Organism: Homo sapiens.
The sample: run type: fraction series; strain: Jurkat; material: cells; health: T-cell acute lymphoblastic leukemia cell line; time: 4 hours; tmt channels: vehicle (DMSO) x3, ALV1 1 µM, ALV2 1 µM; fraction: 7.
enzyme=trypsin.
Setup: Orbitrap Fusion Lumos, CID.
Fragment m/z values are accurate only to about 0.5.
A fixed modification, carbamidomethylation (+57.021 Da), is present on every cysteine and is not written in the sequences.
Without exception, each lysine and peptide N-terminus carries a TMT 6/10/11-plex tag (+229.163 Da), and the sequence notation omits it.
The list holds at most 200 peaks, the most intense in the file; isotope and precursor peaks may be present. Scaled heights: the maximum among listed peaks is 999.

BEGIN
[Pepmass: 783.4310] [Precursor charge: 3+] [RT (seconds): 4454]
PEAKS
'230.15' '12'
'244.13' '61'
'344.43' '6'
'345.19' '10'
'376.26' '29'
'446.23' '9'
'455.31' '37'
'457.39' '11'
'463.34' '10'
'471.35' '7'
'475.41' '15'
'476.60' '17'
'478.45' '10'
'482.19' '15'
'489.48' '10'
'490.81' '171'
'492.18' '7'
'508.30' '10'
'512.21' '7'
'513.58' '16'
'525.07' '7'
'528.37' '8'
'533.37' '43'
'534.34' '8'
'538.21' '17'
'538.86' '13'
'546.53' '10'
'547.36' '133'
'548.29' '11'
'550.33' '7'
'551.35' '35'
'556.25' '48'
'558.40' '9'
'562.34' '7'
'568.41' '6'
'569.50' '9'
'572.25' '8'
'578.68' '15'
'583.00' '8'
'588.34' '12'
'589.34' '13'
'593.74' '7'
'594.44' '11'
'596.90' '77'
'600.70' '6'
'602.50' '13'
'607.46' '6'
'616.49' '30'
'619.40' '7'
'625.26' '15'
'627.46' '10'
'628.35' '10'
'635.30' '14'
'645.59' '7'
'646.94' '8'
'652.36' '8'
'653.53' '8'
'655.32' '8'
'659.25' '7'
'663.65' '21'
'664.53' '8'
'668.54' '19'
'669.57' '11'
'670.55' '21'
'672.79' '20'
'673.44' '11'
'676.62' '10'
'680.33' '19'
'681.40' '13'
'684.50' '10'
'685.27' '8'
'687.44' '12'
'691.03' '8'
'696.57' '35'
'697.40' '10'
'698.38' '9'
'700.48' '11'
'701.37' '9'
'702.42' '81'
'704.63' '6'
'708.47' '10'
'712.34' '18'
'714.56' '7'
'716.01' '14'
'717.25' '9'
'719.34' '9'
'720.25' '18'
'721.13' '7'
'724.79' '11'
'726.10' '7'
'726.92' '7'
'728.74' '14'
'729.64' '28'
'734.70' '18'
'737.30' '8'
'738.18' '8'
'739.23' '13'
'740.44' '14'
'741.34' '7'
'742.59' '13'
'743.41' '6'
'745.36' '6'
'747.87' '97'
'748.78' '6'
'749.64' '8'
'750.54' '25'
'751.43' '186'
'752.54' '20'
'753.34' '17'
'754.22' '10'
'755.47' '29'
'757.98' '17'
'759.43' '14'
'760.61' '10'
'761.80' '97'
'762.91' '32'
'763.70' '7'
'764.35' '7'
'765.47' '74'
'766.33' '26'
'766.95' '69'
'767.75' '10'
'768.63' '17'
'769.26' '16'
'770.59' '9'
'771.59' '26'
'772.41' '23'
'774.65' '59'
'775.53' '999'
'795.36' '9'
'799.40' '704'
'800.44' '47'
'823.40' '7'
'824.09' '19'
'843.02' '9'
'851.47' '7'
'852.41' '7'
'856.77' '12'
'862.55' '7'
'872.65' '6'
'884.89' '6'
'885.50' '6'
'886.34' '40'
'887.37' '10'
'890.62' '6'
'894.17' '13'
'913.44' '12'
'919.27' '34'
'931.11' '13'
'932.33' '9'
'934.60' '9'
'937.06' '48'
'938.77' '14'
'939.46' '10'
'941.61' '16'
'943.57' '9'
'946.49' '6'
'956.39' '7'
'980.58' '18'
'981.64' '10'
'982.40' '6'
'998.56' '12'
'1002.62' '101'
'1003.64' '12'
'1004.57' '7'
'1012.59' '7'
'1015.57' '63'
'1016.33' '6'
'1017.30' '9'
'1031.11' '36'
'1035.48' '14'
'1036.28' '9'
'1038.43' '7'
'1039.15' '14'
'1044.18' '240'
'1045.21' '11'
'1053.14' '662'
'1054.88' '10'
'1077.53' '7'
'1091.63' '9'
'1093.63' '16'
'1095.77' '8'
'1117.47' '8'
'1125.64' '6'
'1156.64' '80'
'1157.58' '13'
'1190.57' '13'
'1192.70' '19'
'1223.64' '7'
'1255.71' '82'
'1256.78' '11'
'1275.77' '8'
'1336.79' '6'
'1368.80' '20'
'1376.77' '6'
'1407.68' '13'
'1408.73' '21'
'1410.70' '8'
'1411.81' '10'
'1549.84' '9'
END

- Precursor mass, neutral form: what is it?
  The m/z less the proton mass (1.00728), all multiplied by 3, is 2347.271 Da.

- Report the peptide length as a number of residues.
  Number of residues: 17.

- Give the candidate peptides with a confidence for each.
  1. INHSNNAIVKPPEMTPQ (99%)

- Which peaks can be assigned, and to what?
  244.13 y2; 455.31 b6++; 490.81 b7++; 547.36 b8++; 596.90 b9++; 702.42 y6; 775.53 b10++; 799.40 y7; 800.44 y7 isotope; 937.06 b13++; 1002.62 b14++; 1044.18 b15-H2O++; 1053.14 b15++; 1156.64 y8; 1157.58 y8 isotope; 1255.71 y9; 1256.78 y9 isotope; 1368.80 y10

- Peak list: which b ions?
  b6, b7, b8, b9, b10, b13, b14 and b15.